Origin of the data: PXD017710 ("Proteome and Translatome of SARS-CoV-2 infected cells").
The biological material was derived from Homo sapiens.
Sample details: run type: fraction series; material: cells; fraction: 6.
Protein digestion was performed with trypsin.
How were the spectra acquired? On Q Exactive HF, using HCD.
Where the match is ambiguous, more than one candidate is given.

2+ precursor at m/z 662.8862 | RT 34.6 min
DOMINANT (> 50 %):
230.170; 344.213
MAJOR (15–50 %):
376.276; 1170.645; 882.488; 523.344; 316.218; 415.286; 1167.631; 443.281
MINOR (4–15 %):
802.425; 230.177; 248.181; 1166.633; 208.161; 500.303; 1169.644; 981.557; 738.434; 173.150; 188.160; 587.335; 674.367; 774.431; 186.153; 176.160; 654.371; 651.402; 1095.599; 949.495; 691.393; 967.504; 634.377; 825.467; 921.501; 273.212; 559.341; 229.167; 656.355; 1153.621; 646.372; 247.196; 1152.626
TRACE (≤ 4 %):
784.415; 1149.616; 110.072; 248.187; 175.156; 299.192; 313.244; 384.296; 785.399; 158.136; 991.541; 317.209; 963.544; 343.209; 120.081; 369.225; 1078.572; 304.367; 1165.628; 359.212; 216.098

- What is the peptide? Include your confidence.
  1. [+229.1629]-NVGSSQFK[+229.1629]	confident, 99%

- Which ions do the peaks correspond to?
  230.170 [intact tag]; 344.213 [b1]; 376.276 [y1]; 882.488 [y6]; 523.344 [y2]; 316.218 [a1]; 415.286 [a2]; 443.281 [b2]; 802.425 [b6]; 500.303 [b3]; 981.557 [y7]; 738.434 [y4]; 587.335 [b4]; 674.367 [b5]; 774.431 [a6]; 654.371 [precursor-17^2]; 651.402 [y3]; 949.495 [b7]; 634.377 [y3-17]; 825.467 [y5]; 921.501 [a7]; 559.341 [a4]; 656.355 [b5-18]; 646.372 [a5]; 784.415 [b6-18]; 785.399 [b6-17]; 963.544 [y7-18]; 120.081 [immonium F]; 216.098 [internal SQ]

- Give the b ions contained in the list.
  b1, b2, b3, b4, b5, b6 and b7.

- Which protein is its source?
  Pseudouridylate synthase 1 homolog (PUS1, Q9Y606), residues 103 to 110.

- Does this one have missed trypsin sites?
  None were missed.